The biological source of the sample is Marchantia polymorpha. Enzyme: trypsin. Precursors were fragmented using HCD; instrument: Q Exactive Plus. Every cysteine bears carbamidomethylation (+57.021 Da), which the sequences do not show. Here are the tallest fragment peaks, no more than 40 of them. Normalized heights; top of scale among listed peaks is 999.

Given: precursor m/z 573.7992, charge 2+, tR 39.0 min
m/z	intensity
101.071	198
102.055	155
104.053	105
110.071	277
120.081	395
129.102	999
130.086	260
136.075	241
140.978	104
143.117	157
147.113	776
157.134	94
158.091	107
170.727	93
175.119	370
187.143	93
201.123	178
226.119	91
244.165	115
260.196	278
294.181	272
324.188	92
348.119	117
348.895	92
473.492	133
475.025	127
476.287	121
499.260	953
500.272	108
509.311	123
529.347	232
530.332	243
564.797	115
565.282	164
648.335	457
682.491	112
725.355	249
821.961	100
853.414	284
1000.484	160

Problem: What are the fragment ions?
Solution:
  101.071 imm(Q)
  102.055 imm(E)
  120.081 imm(F)
  129.102 y1-H2O
  130.086 y1-NH3
  147.113 y1
  294.181 y2
  499.260 b4
  564.797 precursor-H2O++
  565.282 precursor-NH3++
  648.335 y5
  725.355 b6
  853.414 b7
  1000.484 b8

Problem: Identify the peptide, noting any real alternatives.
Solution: NRLDPEQFK, probability 0.98

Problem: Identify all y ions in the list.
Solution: y1, y2 and y5.

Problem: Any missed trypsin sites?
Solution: Yes; the enzyme missed 1, after R2.